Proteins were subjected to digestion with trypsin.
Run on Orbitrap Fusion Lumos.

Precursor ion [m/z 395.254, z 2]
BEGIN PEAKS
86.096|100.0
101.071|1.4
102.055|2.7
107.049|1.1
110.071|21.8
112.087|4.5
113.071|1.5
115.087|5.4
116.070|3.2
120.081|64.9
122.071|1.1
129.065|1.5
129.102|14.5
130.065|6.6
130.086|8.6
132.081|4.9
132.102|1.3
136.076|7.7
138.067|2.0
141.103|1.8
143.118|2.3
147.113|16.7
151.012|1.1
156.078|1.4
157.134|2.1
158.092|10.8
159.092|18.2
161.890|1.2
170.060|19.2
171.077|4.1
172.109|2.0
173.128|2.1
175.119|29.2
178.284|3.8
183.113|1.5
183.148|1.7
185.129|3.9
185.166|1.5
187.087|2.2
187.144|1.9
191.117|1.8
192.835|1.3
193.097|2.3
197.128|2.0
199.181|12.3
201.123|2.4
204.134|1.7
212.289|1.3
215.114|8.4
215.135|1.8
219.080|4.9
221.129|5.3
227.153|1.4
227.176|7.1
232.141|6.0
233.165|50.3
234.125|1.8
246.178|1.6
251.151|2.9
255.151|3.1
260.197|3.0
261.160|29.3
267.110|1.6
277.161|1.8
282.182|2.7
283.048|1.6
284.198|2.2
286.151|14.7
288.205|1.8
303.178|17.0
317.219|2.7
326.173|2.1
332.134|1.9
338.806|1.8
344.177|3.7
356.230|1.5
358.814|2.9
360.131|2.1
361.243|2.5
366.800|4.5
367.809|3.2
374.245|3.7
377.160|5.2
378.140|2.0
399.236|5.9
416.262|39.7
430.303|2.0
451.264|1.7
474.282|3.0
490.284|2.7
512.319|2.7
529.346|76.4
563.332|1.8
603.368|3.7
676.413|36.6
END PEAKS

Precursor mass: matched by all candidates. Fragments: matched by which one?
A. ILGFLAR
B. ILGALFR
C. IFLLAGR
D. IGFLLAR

Answer: C
Matches among the b and y ions: 5 for A, 5 for B, 8 for C and 2 for D.

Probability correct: 99%
Assigned peaks: imm L/I = 86.096 | int. AG-28 = 101.071 | imm R-17 = 112.087 | imm F = 120.081 | int. AG = 129.065 | int. LA-28 = 157.134 | y1-17 = 158.092 | y1 = 175.119 | int. LA = 185.129 | int. LL-28 = 199.181 | y2-17 = 215.114 | int. LL = 227.176 | y2 = 232.141 | a2 = 233.165 | b2 = 261.160 | y3-17 = 286.151 | y3 = 303.178 | b3-18 = 356.230 | b3 = 374.245 | y4-17 = 399.236 | y4 = 416.262 | y5-17 = 512.319 | y5 = 529.346 | y6 = 676.413